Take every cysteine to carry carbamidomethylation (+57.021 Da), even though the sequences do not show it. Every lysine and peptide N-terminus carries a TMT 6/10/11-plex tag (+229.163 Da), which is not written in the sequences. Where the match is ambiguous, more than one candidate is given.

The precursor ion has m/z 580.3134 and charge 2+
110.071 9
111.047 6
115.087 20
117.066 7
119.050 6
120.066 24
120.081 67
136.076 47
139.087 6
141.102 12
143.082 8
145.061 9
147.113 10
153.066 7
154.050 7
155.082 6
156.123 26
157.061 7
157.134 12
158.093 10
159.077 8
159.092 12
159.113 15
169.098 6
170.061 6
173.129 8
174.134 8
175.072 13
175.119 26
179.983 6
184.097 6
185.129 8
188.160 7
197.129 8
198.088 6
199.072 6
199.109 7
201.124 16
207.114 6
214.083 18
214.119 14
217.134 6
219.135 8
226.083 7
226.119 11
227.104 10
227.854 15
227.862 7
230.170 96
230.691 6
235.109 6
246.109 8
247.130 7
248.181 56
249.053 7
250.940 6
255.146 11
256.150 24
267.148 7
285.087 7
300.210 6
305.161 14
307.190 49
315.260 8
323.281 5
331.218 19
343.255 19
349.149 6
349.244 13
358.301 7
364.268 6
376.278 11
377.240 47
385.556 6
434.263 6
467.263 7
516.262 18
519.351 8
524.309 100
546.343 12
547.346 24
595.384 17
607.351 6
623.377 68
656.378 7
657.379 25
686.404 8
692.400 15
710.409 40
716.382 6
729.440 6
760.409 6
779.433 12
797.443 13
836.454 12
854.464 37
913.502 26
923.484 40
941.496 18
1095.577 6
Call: FFVSSGSVT
Match probability: 0.99
Chemical formula: C51[13C]4H83N10[15N]O16; Bond coverage: 8 of 8; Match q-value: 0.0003; From protein: ATP synthase F(1) complex subunit delta, mitochondrial (ATPsyndelta, Q9W2X6); Residues: 86-94; Organism: Drosophila melanogaster; Neutral mass: 1158.612 Da
Ions assigned: 120.07 (y1+) | 120.08 (F immonium) | 201.12 (y2-H2O+) | 219.14 (y2+) | 230.17 (tag ion) | 349.24 (a1+) | 377.24 (b1+) | 524.31 (b2+) | 595.38 (a3+) | 623.38 (b3+) | 692.40 (b4-H2O+) | 710.41 (b4+) | 779.43 (b5-H2O+) | 797.44 (b5+) | 836.45 (b6-H2O+) | 854.46 (b6+) | 913.50 (a7+) | 923.48 (b7-H2O+) | 941.50 (b7+)

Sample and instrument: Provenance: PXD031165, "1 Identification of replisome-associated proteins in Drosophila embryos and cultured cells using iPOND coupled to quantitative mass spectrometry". The sample was taken from Drosophila melanogaster. Conditions of this sample: extract: iPOND streptavidin pull-down of EdU-labelled nascent chromatin; multiplexed conditions: EdU pulse and thymidine chase replicates. The sample was digested using trypsin. MS/MS fragmentation: HCD.